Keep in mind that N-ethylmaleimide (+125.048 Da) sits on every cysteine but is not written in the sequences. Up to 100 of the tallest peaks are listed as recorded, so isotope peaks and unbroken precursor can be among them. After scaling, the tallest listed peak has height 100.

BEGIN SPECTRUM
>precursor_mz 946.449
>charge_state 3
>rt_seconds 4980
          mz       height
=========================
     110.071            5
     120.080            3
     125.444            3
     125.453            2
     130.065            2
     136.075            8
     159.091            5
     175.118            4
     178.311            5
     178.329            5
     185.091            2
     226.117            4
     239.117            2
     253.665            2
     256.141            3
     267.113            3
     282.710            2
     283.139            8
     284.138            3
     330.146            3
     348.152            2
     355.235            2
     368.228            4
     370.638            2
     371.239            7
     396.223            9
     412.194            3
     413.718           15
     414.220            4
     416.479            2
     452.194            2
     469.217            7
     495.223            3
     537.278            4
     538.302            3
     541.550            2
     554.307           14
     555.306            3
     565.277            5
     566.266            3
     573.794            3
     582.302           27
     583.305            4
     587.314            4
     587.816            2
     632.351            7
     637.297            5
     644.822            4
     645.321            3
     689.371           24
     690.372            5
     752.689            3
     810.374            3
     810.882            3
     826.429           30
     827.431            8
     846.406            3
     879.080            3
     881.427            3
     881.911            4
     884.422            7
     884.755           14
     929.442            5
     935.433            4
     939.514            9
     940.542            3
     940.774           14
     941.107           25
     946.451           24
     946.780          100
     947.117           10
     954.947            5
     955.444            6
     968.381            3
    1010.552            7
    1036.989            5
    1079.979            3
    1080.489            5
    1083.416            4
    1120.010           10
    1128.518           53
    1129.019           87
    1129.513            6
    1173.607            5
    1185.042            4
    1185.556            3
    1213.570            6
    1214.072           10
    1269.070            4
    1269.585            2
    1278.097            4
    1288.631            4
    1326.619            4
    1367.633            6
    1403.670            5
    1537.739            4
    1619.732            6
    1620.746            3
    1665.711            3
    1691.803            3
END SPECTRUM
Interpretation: WPQGIPSYFAASEDDYAIHGGGFPVR [0.99]
PTMs: none
Theoretical neutral mass: 2836.3245 Da
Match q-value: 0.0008
Neutral mass: 2836.325 Da
Residues the ladder does not order: S7-Y8, F9-A11, S12-E13, G21-F23, P24-V25
Labelled peaks: {"175.118": "y1", "371.239": "y3", "632.351": "y6", "689.371": "y7", "826.429": "y8", "413.718": "y8²⁺", "939.514": "y9", "1010.552": "y10", "1173.607": "y11", "587.314": "y11²⁺", "1288.631": "y12", "644.822": "y12²⁺", "1403.670": "y13", "1619.732": "y15", "810.374": "y15²⁺", "954.947": "y18²⁺", "1079.979": "y20²⁺", "1128.518": "y21²⁺", "1185.042": "y22²⁺", "1213.570": "y23²⁺", "884.422": "y25³⁺", "284.138": "b2", "412.194": "b3", "469.217": "b4", "582.302": "b5", "929.442": "b8", "1120.010": "y21-NH3²⁺", "1269.070": "y24-NH3²⁺", "452.194": "b4-NH3", "565.277": "b5-NH3", "256.141": "a2", "554.307": "a5", "940.774": "p-NH3³⁺", "946.451": "p³⁺", "185.091": "internal PS", "226.117": "internal PQ", "283.139": "internal PQG", "330.146": "internal PSY-H2O", "348.152": "internal PSY", "396.223": "internal PQGI", "495.223": "internal PSYF", "637.297": "internal PSYFAA", "110.071": "H immonium", "120.080": "F immonium", "136.075": "Y immonium", "159.091": "W immonium", "414.220": "y8²⁺ M+1", "555.306": "a5 M+1", "583.305": "b5 M+1", "587.816": "y11²⁺ M+1", "645.321": "y12²⁺ M+1", "690.372": "y7 M+1", "810.882": "y15²⁺ M+1", "827.431": "y8 M+1", "884.755": "y25³⁺ M+1", "941.107": "p-NH3³⁺ M+1", "955.444": "y18²⁺ M+1", "1080.489": "y20²⁺ M+1", "1129.019": "y21²⁺ M+1", "1129.513": "y21²⁺ M+2", "1214.072": "y23²⁺ M+1", "1620.746": "y15 M+1"}

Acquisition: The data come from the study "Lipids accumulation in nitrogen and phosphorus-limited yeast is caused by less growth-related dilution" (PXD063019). Organisms in this study: Yarrowia lipolytica and Rhodotorula toruloides. Experimental condition: strain: IFO0880; material: cells; method: label-free data-dependent acquisition, Orbitrap Fusion Lumos. Digestion: trypsin. The technique used to fragment the peptides was HCD.